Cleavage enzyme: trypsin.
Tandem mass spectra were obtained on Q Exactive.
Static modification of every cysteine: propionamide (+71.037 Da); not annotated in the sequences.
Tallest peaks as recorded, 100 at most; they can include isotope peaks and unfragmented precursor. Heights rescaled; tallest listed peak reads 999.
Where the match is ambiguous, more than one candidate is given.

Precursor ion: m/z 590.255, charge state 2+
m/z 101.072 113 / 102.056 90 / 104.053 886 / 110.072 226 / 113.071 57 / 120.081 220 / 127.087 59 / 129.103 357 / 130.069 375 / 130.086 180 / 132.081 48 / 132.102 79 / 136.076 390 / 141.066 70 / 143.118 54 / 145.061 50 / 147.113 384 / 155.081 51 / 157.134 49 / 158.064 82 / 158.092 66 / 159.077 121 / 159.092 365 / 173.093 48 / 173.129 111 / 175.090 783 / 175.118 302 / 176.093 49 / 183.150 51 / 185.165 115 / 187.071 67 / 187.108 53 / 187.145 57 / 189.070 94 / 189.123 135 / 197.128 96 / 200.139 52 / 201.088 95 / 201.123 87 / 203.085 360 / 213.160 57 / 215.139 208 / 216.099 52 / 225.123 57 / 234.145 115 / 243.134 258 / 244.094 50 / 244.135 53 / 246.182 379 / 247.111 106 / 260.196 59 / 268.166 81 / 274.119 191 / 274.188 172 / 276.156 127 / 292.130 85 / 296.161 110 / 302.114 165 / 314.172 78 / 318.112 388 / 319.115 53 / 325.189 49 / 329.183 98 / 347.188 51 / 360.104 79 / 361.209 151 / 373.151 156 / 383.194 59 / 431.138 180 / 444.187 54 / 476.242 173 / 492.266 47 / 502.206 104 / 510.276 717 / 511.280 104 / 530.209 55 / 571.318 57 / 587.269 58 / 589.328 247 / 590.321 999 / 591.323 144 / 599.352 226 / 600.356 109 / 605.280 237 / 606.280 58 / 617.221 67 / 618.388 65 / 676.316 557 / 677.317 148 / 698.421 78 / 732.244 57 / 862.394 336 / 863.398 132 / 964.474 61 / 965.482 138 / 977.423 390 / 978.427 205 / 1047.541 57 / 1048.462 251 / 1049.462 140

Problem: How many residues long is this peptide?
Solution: The peptide is 10 residues long.

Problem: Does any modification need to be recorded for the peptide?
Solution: No, none to report.

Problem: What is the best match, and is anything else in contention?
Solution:
1. MADWAEDDVK | 0.99

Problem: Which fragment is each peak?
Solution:
  102.056 immonium E
  104.053 immonium M
  129.103 y1-H2O
  130.086 y1-NH3
  147.113 y1
  159.092 immonium W
  175.090 a2
  176.093 a2 iso1
  203.085 b2
  246.182 y2
  318.112 b3
  319.115 b3 iso1
  360.104 internal EDD
  361.209 y3
  373.151 internal ADW
  431.138 internal AEDD
  444.187 internal ADWA
  587.269 y5-H2O
  605.280 y5
  606.280 y5 iso1
  676.316 y6
  677.317 y6 iso1
  862.394 y7
  863.398 y7 iso1
  977.423 y8
  978.427 y8 iso1
  1048.462 y9
  1049.462 y9 iso1

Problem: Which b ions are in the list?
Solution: b2 and b3.

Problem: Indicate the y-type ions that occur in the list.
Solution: y1, y2, y3, y5, y6, y7, y8 and y9.

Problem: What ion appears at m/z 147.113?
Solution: Identity of m/z 147.113: y1 - the last residue (K), charge 1+.